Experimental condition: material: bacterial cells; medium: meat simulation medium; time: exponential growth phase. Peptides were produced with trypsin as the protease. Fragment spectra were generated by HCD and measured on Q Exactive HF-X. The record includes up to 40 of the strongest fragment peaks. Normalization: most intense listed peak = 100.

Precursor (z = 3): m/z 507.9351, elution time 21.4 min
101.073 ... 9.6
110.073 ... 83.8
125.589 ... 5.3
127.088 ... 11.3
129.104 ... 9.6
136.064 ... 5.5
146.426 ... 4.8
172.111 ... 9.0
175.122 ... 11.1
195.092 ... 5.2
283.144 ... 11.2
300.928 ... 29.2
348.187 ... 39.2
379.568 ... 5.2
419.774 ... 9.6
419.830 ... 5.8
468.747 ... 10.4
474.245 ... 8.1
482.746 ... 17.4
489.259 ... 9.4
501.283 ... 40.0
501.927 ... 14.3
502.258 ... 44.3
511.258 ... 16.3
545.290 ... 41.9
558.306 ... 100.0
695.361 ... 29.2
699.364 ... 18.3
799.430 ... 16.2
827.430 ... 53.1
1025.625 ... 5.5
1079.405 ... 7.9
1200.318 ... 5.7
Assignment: (+57.02)-RPYAPGQHGPTQR
Match confidence: low, 60%
Matched peaks: 101.073: imm. Q, 110.073: imm. H, 175.122: y(1), 195.092: int(HG), 283.144: int(PGQ), 348.187: y(6)++, 474.245: b(3), 482.746: b(8)++, 489.259: y(9)++, 501.283: y(4), 501.927: parent-H2O+++, 502.258: parent-NH3+++, 511.258: b(9)++, 545.290: b(4), 558.306: y(5), 695.361: y(6), 699.364: b(6), 799.430: a(7), 827.430: b(7)